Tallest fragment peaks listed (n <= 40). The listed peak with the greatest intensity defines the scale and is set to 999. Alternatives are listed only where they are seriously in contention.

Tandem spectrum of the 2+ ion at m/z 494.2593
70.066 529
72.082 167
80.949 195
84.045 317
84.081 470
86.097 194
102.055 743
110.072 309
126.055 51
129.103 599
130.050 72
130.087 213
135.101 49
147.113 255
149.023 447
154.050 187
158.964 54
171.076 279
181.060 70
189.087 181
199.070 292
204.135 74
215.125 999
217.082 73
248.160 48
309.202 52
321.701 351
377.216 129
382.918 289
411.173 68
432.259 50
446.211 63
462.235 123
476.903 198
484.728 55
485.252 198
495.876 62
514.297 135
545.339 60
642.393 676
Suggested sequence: ESEPLREK
Match probability: 0.99
Mods: none | Monoisotopic mass: 986.5033 Da | Mass error: +0.8 ppm | Intensity explained: 57% | Cleavages seen: 5 of 7 | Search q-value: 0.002 | Source protein: Transcription termination factor 2 (TTF2, Q9UNY4) | Residues: 250-257 | Taxon: Homo sapiens
Fragment matches:
- 70.066: immonium P
- 84.045: immonium E-H2O
- 84.081: immonium K-NH3
- 86.097: immonium L/I
- 102.055: a(1)
- 129.103: y(1)-H2O
- 130.087: y(1)-NH3
- 147.113: y(1)
- 189.087: a(2)
- 199.070: b(2)-H2O
- 217.082: b(2)
- 321.701: y(5) 2+
- 377.216: y(6)-H2O 2+
- 432.259: y(3)
- 485.252: precursor-H2O 2+
- 545.339: y(4)
- 642.393: y(5)

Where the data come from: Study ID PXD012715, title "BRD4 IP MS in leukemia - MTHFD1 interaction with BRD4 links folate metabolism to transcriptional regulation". The sample comes from Homo sapiens. The sample: material: nuclear extract of leukemia cells; extract: BRD4 immunopurification, on-bead digest. The proteins had been digested by trypsin. Fragmentation: HCD; instrument: Q Exactive.